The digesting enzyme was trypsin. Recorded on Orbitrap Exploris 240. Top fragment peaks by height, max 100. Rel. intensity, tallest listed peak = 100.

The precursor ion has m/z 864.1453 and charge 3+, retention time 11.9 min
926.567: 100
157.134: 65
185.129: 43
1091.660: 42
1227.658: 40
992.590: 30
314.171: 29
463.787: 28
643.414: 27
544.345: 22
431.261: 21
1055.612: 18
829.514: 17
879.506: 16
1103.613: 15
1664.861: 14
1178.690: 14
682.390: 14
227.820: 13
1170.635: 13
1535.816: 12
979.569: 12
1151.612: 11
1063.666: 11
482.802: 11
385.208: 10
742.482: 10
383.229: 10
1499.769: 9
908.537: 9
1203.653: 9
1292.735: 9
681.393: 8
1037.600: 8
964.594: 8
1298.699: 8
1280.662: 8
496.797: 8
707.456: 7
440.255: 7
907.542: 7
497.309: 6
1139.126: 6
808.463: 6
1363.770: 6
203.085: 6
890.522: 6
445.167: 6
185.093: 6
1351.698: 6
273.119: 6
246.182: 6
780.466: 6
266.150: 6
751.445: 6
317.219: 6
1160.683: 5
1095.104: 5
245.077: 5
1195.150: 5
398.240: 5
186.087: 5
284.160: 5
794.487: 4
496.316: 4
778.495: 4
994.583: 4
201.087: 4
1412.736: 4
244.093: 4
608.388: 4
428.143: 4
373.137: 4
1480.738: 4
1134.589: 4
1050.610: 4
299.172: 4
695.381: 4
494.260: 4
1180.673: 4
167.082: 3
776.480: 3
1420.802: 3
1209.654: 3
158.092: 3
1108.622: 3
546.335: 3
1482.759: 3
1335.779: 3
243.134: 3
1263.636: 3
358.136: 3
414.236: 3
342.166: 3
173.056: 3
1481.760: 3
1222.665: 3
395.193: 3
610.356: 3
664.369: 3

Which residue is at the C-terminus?
Lysine, K.

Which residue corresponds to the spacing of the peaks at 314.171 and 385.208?
With a residue mass of 71.037, alanine (A) matches the gap of 71.037.

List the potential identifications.
AIEAPLRQIVSNAGDEPSVVINAVK (prob. 0.99)

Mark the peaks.
- 157.134: a2
- 158.092: int(NA-CO)
- 167.082: int(PS-H2O)
- 173.056: int(GD)
- 185.093: int(PS)
- 185.129: b2
- 186.087: int(NA)
- 201.087: int(EA)
- 243.134: int(IE)
- 244.093: int(AGD)
- 245.077: int(DE)
- 246.182: y2
- 266.150: int(PSV-H2O)
- 273.119: int(SNA)
- 284.160: int(PSV)
- 299.172: int(INA)
- 314.171: b3
- 317.219: y3
- 358.136: int(NAGD)
- 373.137: int(AGDE)
- 383.229: int(PSVV)
- 385.208: b4
- 398.240: int(VINA)
- 414.236: y4-NH3
- 431.261: y4
- 440.255: b8++
- 463.787: y9++
- 496.316: int(PSVVI)
- 496.797: b9++
- 544.345: y5
- 546.335: b10++
- 608.388: int(PLRQI)
- 610.356: int(PSVVIN)
- 643.414: y6
- 682.390: b13++
- 707.456: int(PLRQIV)
- 742.482: y7
- 751.445: b7
- 829.514: y8
- 879.506: b8
- 926.567: y9
- 964.594: a9
- 992.590: b9
- 1037.600: y10-H2O
- 1055.612: y10
- 1063.666: a10
- 1091.660: b10
- 1095.104: y21-NH3++
- 1103.613: y21++
- 1139.126: y22++
- 1160.683: b11-H2O
- 1170.635: y11
- 1178.690: b11
- 1195.150: y23-NH3++
- 1203.653: y23++
- 1209.654: y12-H2O
- 1222.665: b24++
- 1227.658: y12
- 1292.735: b12
- 1298.699: y13
- 1335.779: a13
- 1363.770: b13
- 1412.736: y14
- 1420.802: b14
- 1481.760: y15-H2O
- 1482.759: y15-H2O isotope
- 1499.769: y15
- 1535.816: b15
- 1664.861: b16

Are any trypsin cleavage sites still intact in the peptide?
No cut occurred after R7, so the count is 1.

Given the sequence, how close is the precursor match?
Using the theoretical m/z of 864.1448, one obtains an error of +0.6 ppm.